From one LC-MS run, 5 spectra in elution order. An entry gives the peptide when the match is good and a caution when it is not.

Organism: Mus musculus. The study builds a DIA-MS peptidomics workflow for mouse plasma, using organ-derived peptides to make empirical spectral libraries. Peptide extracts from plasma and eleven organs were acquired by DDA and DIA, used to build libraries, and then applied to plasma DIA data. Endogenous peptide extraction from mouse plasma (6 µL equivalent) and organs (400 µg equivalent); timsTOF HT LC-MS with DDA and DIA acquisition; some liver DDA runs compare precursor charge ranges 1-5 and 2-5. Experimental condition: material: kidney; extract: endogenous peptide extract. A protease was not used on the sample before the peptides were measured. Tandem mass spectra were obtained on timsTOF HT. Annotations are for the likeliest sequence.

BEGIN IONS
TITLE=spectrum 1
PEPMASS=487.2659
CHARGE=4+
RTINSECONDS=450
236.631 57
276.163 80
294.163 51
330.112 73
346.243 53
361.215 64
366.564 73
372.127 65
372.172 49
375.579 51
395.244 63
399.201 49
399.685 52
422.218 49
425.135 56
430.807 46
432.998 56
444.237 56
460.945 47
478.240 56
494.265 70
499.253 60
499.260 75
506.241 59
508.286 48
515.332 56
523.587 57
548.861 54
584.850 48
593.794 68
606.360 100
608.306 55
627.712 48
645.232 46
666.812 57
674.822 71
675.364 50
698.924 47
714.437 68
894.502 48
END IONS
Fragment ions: 276.163 y2, 606.360 b11^2, 608.306 y11-18^2, 674.822 y12^2
Proposed peptide: TRKIVDGRVVSETNDTR
P(correct): 60%
Could also be: none of these (prob. 40%)

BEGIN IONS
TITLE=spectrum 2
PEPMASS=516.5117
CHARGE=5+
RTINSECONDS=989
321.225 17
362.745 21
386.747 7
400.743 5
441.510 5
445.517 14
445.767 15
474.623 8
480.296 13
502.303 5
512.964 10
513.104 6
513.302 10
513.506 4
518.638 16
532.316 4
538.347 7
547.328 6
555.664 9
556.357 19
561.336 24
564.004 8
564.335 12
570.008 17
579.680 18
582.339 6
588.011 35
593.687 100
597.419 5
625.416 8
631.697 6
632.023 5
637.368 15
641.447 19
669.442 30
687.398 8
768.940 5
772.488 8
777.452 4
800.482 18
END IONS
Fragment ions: 400.743 b7^2, 480.296 y12^3, 502.303 y21^5, 513.104 precursor-17^5, 513.302 precursor-17^5+i, 513.506 precursor-17^5+2i, 518.638 y13^3, 538.347 b5-18, 556.357 b5, 561.336 y14^3, 593.687 y15^3, 637.368 y16^3, 641.447 a6, 669.442 b6, 768.940 y13-17^2, 772.488 a7, 777.452 y13^2, 800.482 b7
Proposed peptide: AKRVTIMPKDIQLARRIRGERA
P(correct): 90%
Share of listed intensity explained: 56%

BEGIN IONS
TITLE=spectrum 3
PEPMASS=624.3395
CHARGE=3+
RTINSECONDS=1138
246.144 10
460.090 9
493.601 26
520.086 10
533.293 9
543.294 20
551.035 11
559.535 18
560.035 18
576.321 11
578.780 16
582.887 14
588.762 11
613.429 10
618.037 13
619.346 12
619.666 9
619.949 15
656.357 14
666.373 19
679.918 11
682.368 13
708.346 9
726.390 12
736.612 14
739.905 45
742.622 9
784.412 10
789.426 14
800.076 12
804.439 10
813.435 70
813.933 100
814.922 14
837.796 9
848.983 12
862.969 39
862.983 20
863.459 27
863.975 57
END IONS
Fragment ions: 246.144 y2, 666.373 b12^2, 739.905 b13^2, 804.439 b14-18^2, 813.435 b14^2, 813.933 b14^2+i, 814.922 y14-17^2, 862.969 b15^2
Proposed peptide: PKKPRGKMSSYAFFVQ
P(correct): 90%
Share of listed intensity explained: 39%
Protein match: High mobility group protein B1 (Hmgb1, P63158)
Organism: Mus musculus

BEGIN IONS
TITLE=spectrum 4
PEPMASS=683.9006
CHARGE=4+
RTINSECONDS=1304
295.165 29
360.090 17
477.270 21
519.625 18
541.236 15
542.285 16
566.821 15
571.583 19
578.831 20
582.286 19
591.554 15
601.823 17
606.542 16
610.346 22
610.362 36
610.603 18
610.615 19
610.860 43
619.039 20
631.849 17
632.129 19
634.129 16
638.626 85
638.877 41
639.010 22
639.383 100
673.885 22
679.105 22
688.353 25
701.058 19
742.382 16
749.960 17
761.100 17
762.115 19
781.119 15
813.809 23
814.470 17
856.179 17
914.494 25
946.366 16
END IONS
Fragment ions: 295.165 y2, 477.270 b8^2
Proposed peptide: IPRRAPFDLFENKKKKNNIKLY
P(correct): 60%
Could also be: none of these (prob. 40%)

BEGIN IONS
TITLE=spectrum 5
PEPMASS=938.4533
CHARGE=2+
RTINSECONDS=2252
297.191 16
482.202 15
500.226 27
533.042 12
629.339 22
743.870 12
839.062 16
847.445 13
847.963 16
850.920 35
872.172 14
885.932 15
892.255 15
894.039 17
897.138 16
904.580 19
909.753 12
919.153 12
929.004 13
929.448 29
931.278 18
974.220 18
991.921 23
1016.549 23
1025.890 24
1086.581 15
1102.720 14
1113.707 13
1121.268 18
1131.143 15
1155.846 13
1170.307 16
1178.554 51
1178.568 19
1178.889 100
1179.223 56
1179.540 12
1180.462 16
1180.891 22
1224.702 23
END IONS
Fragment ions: 500.226 y4, 629.339 b6, 847.445 b8, 885.932 b16^2, 929.448 precursor-18^2
Proposed peptide: APAKFNFASDVIDHWAS
P(correct): 90%
Share of listed intensity explained: 12%
Protein match: Acyl-coenzyme A synthetase ACSM2, mitochondrial (Acsm2, Q8K0L3)
Organism: Mus musculus